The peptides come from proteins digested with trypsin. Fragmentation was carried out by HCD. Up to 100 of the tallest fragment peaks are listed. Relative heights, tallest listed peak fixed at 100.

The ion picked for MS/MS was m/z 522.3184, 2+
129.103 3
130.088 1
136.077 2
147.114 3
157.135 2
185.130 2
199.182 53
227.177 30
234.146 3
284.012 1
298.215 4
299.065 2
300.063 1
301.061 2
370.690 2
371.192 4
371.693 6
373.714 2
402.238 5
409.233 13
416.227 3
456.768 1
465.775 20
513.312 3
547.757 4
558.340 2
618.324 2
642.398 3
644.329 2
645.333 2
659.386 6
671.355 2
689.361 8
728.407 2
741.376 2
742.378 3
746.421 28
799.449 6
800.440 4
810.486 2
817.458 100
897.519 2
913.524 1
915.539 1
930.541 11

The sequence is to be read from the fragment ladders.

Precursor m/z = 522.3184, charge = 2+, neutral mass = 1042.622 Da.

Starting from water plus a proton (19.018), the y series reads from the C-terminus:
y1 147.114: +128.096 = K
y2 234.146: +87.032 = S
y4 402.238: +168.092 = perhaps A + P (order unknown)
y5 558.340: +156.102 = R
y6 659.386: +101.046 = T
y7 746.421: +87.035 = S
y8 817.458: +71.037 = A
y9 930.541: +113.083 = L/I
Intact peptide (MH+) less the final y ion: 113.09 = L/I

b series, N-terminal end first, starting from the mass of a proton (1.007):
b2 227.177: +226.170 = a mass that would fit L/I + L/I
b3 298.215: +71.038 = A
b(n) 642.398: +344.183 = a gap, left open
b(n) 810.486: +168.088 = perhaps A + P (order unknown)
b(n) 897.519: +87.033 = S
Remainder from the last b ion to MH+ minus water: 128.10 = K

That gives LLASTR[168.088 Da]SK; these steps do not settle the rest. Mass does not tell L from I, so L stands for either.

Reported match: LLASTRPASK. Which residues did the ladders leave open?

Gap 168.088 -> PA (168.090)
Calculated mass 1042.613 Da; observed 1042.622 Da.

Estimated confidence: near certain, 99%
Peak labels: 147.11 is y1; 234.15 is y2; 402.24 is y4; 558.34 is y5; 659.39 is y6; 746.42 is y7; 373.71 is y7^2; 817.46 is y8; 409.23 is y8^2; 930.54 is y9; 465.78 is y9^2; 227.18 is b2; 298.22 is b3; 642.40 is b6; 810.49 is b8; 897.52 is b9; 129.10 is y1-H2O; 130.09 is y1-NH3; 728.41 is y7-H2O; 799.45 is y8-H2O; 913.52 is y9-NH3; 456.77 is y9-H2O^2; 199.18 is a2; 513.31 is precursor-H2O^2; 157.14 is internal-LA-CO; 185.13 is internal-LA; 416.23 is internal-ASTR